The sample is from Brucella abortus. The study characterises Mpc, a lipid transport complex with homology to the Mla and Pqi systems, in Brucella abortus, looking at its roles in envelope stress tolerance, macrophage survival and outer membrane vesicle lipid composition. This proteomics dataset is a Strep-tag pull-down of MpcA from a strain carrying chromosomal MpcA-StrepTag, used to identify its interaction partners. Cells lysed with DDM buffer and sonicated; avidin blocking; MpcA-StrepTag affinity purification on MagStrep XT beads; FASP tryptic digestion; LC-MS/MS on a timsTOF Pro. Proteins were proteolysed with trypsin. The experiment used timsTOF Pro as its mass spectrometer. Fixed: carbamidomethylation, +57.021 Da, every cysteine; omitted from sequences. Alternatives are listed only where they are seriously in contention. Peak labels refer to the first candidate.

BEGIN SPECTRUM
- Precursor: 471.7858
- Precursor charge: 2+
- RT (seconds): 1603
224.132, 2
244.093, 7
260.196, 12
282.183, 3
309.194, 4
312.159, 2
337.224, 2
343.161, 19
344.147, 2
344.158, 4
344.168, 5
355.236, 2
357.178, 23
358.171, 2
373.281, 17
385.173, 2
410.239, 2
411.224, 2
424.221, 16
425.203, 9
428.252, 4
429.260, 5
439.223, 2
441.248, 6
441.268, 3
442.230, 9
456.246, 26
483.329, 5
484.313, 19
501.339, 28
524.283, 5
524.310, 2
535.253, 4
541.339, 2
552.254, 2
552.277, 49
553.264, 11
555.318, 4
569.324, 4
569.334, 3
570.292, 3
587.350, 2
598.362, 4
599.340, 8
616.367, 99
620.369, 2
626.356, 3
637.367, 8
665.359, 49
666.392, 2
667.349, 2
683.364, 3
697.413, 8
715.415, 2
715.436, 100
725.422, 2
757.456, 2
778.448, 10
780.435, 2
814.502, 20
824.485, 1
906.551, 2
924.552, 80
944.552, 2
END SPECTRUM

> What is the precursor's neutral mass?
Evaluating 2 × (m/z − 1.00728) gives 941.557 Da.

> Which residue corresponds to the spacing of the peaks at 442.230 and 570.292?
Spacing 128.062 -> glutamine (Q), residue mass 128.059.

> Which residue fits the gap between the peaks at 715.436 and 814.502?
Taking the difference yields 99.066, in agreement with valine (V), residue mass 99.068.

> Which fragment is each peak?
y_2 +IK = 260.196 | y_3 +L = 373.281 | y_4 +Q = 501.339 | y_5 +D = 616.367 | y_6 +V = 715.436 | y_7 +V = 814.502 | b_4 = 442.230 | b_5 +Q = 570.292 | b_6 +L = 683.364 | y_4-H2O = 483.329 | y_4-NH3 = 484.313 | y_5-H2O = 598.362 | y_5-NH3 = 599.340 | b_3-H2O = 309.194 | b_4-H2O = 424.221 | b_4-NH3 = 425.203 | b_5-H2O = 552.277 | b_5-NH3 = 553.264 | b_6-H2O = 665.359 | b_7-H2O = 778.448 | DQ internal = 244.093 | VDQ internal = 343.161 | QLI internal = 355.236 | DQL internal = 357.178 | VDQL internal = 456.246

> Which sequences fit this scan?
{"QVVDQLIK": 0.99}

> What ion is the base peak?
The signal at m/z 715.436 corresponds to y_6, namely the last 6 residues (VDQLIK), charge 1+.

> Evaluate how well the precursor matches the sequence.
The calculated value is m/z 471.7846, and the resulting error is +2.6 ppm.

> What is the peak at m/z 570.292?
The peak at m/z 570.292 is assigned to b_5, which represents the first 5 residues (QVVDQ), charge 1+.

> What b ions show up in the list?
b4, b5 and b6.